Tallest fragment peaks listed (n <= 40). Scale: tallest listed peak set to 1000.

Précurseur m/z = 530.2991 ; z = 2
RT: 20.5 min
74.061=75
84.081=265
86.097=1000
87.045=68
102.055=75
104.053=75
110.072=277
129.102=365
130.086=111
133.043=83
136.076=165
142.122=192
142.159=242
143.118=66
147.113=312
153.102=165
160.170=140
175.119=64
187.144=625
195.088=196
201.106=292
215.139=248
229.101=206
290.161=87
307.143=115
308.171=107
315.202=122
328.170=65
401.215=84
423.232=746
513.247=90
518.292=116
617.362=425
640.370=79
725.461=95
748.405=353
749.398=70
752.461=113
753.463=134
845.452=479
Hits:
- ITPMVNASVK, 99%
Modifications: none
Explained intensity: 70%
Bonds covered: 5 of 9
Taxon: Anaerostipes caccae
Measured neutral mass: 1058.584 Da
Stretches of unproven order: I1-T2, N6-V9
Fragment assignments: imm L/I at 86.097, y8++ at 423.232, a2+ at 187.144, y8+ at 845.452, y6+ at 617.362, y1-H2O+ at 129.102, y7+ at 748.405, y1+ at 147.113, PM-CO internal at 201.106, imm K-NH3 at 84.081, b2+ at 215.139, PM internal at 229.101, y3-H2O+ at 315.202, y5+ at 518.292, y1-NH3+ at 130.086, PMVNA internal at 513.247, imm M at 104.053, imm T at 74.061, PMV internal at 328.170

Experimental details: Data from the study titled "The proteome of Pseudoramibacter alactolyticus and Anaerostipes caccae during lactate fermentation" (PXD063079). Organisms in this study: Anaerostipes caccae and Pseudoramibacter alactolyticus. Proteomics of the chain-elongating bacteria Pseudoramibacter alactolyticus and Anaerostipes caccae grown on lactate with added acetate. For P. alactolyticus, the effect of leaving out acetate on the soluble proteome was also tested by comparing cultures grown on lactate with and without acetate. The peptides result from digestion with trypsin. The spectra come from Q Exactive, and fragmentation was by HCD.